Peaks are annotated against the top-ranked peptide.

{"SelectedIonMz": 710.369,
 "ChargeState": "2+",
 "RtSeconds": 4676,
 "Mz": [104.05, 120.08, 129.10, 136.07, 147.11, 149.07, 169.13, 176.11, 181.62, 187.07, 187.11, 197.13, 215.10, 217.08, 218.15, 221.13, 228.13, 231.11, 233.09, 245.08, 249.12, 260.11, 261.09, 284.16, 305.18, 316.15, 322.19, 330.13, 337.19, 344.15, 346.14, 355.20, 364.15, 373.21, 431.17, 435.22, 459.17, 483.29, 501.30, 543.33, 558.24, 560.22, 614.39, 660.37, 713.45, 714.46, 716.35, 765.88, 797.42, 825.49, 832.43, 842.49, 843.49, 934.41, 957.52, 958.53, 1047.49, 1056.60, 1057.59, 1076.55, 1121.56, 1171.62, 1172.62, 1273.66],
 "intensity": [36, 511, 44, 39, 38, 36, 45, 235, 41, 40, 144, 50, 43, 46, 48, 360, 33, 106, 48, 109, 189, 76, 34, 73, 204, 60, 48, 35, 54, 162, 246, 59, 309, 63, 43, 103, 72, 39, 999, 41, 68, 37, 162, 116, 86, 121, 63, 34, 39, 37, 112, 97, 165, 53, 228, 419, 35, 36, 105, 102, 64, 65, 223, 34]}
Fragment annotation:
147.11	y(1)
218.15	y(2)
305.18	y(3)
501.30	y(5)
614.39	y(6)
713.45	y(7)
842.49	y(8)
957.52	y(9)
1056.60	y(10)
1171.62	y(11)
249.12	b(2)
364.15	b(3)
129.10	y(1)-H2O
483.29	y(5)-H2O
231.11	b(2)-H2O
346.14	b(3)-H2O
221.13	a(2)
169.13	int PV-CO
187.11	int VS
197.13	int PV
215.10	int DV
217.08	int TD
245.08	int DE
284.16	int PVS
316.15	int TDV
330.13	int DVD
344.15	int VDE
355.20	int PVSA
431.17	int TDVD
459.17	int DVDE
120.08	Imm-F
Candidate peptides:
* FTDVDEVIPVSAK | near certain
Modifications: none
Intensity explained: 63%
Bonds covered: 10 of 12
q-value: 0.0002
Order not shown by the fragments: F1-T2, P9-V10

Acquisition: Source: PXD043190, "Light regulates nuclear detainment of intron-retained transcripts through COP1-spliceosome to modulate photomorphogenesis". This sample is of Arabidopsis thaliana origin. Recorded for this sample: genotype: DCS3 overexpression (HA tag); treatment: immunoprecipitation bait DCS3 (HA tag). The proteins underwent trypsin digestion. Instrument: Orbitrap Fusion (fragmentation by HCD).